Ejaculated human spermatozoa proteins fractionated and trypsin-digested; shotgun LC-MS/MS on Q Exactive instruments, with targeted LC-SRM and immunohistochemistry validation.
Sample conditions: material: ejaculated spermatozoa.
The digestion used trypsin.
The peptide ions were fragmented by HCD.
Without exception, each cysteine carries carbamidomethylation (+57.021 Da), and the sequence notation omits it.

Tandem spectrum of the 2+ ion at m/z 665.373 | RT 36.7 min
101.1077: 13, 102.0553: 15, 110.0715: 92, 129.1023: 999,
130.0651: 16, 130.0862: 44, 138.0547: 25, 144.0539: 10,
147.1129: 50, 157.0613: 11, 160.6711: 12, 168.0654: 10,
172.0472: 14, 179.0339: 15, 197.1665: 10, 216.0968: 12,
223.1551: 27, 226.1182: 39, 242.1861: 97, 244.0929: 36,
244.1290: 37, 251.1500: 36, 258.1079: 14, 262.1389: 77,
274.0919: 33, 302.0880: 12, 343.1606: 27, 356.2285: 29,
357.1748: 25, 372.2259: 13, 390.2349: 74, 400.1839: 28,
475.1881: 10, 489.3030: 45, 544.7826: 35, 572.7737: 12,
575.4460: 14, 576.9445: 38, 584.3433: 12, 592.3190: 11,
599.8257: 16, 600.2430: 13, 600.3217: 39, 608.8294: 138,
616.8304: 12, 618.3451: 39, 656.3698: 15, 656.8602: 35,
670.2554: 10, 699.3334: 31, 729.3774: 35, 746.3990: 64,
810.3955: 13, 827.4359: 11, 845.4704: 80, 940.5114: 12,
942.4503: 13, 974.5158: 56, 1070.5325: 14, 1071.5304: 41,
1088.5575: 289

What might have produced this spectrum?
IKNEVQEVKDK
Confidence in the match: 99%

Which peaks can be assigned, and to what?
147.1129 y1; 262.1389 y2; 390.2349 y3; 489.3030 y4; 618.3451 y5; 746.3990 y6; 845.4704 y7; 974.5158 y8; 1088.5575 y9; 544.7826 y9^2; 608.8294 y10^2; 242.1861 b2; 356.2285 b3; 584.3433 b5; 940.5114 b8; 592.3190 b10^2; 129.1023 y1-H2O; 130.0862 y1-NH3; 244.1290 y2-H2O; 372.2259 y3-H2O; 729.3774 y6-NH3; 1071.5304 y9-NH3; 599.8257 y10-H2O^2; 600.3217 y10-NH3^2; 656.3698 p-H2O^2; 656.8602 p-NH3^2; 216.0968 NE-CO internal; 244.0929 NE internal; 258.1079 QE internal; 343.1606 NEV internal; 357.1748 EVQ internal; 101.1077 K immonium; 102.0553 E immonium

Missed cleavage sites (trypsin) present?
2, after K2 and K9.